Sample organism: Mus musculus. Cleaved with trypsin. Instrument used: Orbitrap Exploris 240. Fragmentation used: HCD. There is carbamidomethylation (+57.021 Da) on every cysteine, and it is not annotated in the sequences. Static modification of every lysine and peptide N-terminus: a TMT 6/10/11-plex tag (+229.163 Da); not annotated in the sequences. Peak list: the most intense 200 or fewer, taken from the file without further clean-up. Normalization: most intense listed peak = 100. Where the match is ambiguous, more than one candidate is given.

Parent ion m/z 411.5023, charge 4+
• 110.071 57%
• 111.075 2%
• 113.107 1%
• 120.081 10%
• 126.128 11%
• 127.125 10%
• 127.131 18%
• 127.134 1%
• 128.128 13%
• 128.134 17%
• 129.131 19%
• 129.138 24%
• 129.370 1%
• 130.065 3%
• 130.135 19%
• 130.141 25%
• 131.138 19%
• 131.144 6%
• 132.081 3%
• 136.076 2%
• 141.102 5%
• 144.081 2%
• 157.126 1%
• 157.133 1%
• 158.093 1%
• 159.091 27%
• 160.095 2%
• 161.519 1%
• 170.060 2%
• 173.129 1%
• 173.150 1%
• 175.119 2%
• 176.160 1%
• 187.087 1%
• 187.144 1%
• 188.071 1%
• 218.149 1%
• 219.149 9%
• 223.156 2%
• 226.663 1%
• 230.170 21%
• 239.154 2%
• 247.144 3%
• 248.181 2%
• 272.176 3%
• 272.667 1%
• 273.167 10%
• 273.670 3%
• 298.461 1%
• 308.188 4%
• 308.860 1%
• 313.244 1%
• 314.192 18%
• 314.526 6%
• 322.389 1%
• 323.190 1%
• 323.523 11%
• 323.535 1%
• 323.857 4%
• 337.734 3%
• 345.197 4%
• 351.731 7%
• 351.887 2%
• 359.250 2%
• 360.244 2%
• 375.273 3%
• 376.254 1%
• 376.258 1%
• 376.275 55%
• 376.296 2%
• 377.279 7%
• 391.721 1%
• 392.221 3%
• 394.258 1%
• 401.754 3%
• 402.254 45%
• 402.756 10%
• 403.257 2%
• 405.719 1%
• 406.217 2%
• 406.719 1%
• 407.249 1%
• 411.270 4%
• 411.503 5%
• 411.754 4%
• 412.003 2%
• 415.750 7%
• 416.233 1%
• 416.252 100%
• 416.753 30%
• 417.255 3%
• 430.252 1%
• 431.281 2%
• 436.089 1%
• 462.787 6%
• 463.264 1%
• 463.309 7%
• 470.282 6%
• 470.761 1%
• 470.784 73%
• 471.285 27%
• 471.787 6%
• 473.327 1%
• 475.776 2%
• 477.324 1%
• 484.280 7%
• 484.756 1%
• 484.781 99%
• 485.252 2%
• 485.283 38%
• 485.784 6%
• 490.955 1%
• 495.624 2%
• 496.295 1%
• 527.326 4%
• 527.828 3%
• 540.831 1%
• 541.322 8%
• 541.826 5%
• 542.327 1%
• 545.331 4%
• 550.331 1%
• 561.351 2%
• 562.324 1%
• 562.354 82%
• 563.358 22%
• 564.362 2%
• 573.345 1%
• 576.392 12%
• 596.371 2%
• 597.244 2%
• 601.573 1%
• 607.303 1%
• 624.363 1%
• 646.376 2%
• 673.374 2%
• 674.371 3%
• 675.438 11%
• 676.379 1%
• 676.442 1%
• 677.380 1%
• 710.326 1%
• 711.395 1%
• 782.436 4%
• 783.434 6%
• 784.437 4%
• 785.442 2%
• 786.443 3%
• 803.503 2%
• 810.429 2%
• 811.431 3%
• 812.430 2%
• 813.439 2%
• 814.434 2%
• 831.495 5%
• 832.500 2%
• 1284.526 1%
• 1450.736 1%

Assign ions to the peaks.
- Imm-H, 110.071
- Imm-H iso1, 111.075
- reporter ion, 126.128
- reporter ion, 127.125
- reporter ion, 127.131
- reporter ion, 127.134
- reporter ion, 128.128
- reporter ion, 128.134
- reporter ion, 129.131
- reporter ion, 129.138
- reporter ion, 130.135
- reporter ion, 130.141
- reporter ion, 131.138
- reporter ion, 131.144
- Imm-W, 159.091
- Imm-W iso1, 160.095
- intact tag, 230.170
- y2-NH3++, 273.167
- y2-NH3++ iso1, 273.670
- b4+++, 323.523
- b4+++ iso1, 323.857
- b1, 345.197
- b2++, 351.731
- y1-NH3, 359.250
- y1, 376.275
- y1 iso1, 377.279
- p-NH3++++, 407.249
- p++++, 411.503
- p++++ iso1, 411.754
- p++++ iso2, 412.003
- b3++, 416.252
- b3++ iso1, 416.753
- b3++ iso2, 417.255
- b4-H2O++, 475.776
- b4++, 484.781
- b4++ iso1, 485.283
- b4++ iso2, 485.784
- b5++, 541.322
- b5++ iso1, 541.826
- b5++ iso2, 542.327
- y2-NH3, 545.331
- y2, 562.354
- y2 iso1, 563.358
- y2 iso2, 564.362
- internal KEH, 624.363
- y3, 675.438
- y3 iso1, 676.442
- a3, 803.503
- b3, 831.495
- b3 iso1, 832.500

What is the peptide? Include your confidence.
DKEHLWK
Reliability: very high

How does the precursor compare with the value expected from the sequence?
theoretical_mz=411.5026; error=-0.6 ppm.

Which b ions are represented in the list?
b1, b2, b3, b4 and b5.

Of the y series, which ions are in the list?
y1, y2 and y3.

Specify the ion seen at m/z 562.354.
Ion y2 is the peak at m/z 562.354: the last 2 residues (WK), charge 1+.